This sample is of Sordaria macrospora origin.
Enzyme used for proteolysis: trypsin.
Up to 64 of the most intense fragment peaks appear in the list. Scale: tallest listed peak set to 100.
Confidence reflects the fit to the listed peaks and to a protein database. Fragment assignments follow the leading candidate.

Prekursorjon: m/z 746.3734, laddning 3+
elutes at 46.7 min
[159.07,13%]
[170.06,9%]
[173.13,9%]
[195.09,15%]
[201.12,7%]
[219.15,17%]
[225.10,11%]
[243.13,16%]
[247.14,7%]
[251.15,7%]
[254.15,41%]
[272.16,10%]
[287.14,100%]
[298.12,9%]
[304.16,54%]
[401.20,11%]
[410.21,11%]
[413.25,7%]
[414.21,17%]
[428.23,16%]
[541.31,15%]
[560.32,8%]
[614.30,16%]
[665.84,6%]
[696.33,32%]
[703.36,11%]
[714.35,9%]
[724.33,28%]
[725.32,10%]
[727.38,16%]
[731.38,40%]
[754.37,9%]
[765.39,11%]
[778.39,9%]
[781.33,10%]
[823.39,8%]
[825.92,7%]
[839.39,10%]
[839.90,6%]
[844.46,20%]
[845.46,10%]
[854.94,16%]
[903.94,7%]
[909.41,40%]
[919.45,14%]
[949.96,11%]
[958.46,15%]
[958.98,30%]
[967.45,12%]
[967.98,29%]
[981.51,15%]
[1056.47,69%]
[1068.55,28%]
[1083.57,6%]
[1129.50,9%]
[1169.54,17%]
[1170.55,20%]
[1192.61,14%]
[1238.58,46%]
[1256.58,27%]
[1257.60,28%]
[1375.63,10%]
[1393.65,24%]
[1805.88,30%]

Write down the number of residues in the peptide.
21 residues.

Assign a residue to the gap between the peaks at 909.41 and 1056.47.
Observed difference: 147.06. Matching residue: phenylalanine (F). Residue mass: 147.07.

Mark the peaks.
  1056.47 b11
  304.16 y2
  1238.58 b13-H2O
  254.15 b3-H2O
  731.38 y6
  909.41 b10
  696.33 a7
  1805.88 b18
  958.98 b19-NH3²⁺
  724.33 b7
  1068.55 y9
  1257.60 b13 isotope
  1256.58 b13
  1393.65 b14
  844.46 y7
  1169.54 b12
  414.21 y3-H2O
  243.13 int(IE)
  958.46 b19-H2O²⁺
  981.51 y8
  195.09 int(GH)
  225.10 int(SH)
  401.20 b4
  839.39 b17²⁺
  781.33 b8
  1375.63 b14-H2O
  272.16 b3
  173.13 int(SI-CO)
  714.35 y6-NH3
  560.32 y4
  251.15 int(HL)
  201.12 int(SI)
  413.25 int(LGNK)
  825.92 y15²⁺

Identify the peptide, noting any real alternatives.
ASIEEGHGGAFISHLGNKQWV
P(correct): 99%

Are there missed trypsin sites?
1, namely after K18.